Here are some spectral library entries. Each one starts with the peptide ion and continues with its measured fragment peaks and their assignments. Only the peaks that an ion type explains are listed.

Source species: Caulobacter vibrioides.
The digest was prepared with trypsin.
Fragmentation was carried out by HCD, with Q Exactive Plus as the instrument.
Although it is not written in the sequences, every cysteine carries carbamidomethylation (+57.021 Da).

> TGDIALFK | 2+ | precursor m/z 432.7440
74.0608 100 a1
84.0814 7 imm K-NH3
86.0971 28 imm L/I
120.0812 11 imm F
129.1024 13 y1-H2O
130.0864 9 y1-NH3
131.0816 32 a2
147.1128 19 y1
159.0764 29 b2
185.1286 8 internal-IA
201.1232 5 internal-DI-CO
229.1184 5 internal-DI
256.0924 3 b3-H2O
274.1033 19 b3
276.1712 5 y2-H2O
286.1397 7 internal-GDI
294.1814 30 y2
298.2120 3 internal-IAL
300.1541 13 internal-DIA
357.1759 11 internal-GDIA
407.2645 11 y3
478.3031 15 y4
591.3883 6 y5
706.4110 9 y6
763.4366 16 y7
Match confidence: 0.99

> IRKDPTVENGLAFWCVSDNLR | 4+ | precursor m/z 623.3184
175.1194 19 y1
199.1078 4 internal-PT
201.1238 8 internal-TV
301.1122 4 internal-ENG
330.1655 9 internal-TVE
402.2458 32 y3
513.3129 9 b4
517.2726 14 y4
555.7994 10 b10++
604.3059 100 y5
612.3391 14 b11++
639.3522 8 b12-NH3++
647.8565 35 b12++
703.3735 70 y6
712.8835 4 b13-NH3++
721.3938 22 b13++
863.4033 48 y7
1049.4746 12 y8
Match confidence: 0.99